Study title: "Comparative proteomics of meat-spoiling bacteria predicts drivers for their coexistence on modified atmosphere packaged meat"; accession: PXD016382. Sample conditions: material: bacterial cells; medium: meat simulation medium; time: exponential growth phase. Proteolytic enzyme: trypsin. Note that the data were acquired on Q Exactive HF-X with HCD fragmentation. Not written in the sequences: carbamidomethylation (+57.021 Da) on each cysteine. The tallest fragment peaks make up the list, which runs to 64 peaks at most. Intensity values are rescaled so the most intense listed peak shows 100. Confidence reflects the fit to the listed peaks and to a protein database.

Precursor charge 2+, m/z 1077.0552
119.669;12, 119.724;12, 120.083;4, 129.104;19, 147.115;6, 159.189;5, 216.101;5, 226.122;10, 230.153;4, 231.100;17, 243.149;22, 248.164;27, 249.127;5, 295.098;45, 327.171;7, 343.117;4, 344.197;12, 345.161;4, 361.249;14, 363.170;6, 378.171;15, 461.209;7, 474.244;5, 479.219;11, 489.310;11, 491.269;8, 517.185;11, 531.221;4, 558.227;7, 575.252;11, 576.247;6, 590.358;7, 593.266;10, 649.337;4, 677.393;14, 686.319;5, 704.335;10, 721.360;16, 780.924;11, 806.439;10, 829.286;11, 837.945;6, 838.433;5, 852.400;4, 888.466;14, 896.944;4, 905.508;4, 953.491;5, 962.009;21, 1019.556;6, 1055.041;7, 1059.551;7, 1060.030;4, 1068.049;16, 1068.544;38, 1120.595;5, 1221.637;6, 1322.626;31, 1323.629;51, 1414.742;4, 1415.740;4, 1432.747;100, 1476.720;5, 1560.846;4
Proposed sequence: TEFTNKPNTTNVESTGAITK
Certainty: 0.99
Close rivals: none close
Formula: C91H149N25O35
Calculated monoisotopic mass: 2152.0648 Da
Error: +14.4 ppm
Matched intensity: 67%
Cleavages seen: 16 of 19
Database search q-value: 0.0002
Measured neutral mass: 2152.096 Da
Assigned peaks: 120.083 is imm(F); 129.104 is y1-H2O; 147.115 is y1; 216.101 is internal TN; 230.153 is y2-H2O; 231.100 is b2; 243.149 is internal NK; 248.164 is y2; 249.127 is internal FT; 344.197 is internal TNK; 345.161 is internal FTN-H2O; 361.249 is y3; 363.170 is internal FTN; 378.171 is b3; 461.209 is b4-H2O; 479.219 is b4; 489.310 is y5; 491.269 is internal FTNK; 575.252 is b5-H2O; 590.358 is y6; 593.266 is b5; 677.393 is y7; 704.335 is b6-NH3; 721.360 is b6; 780.924 is y15^2+; 806.439 is y8; 837.945 is y16^2+; 852.400 is b16-H2O^2+; 888.466 is y17^2+; 905.508 is y9; 953.491 is y18-NH3^2+; 962.009 is y18^2+; 1019.556 is y10; 1068.049 is p-H2O^2+; 1068.544 is p-NH3^2+; 1120.595 is y11; 1221.637 is y12; 1414.742 is y14-H2O; 1415.740 is y14-H2O 13C; 1432.747 is y14; 1476.720 is b13; 1560.846 is y15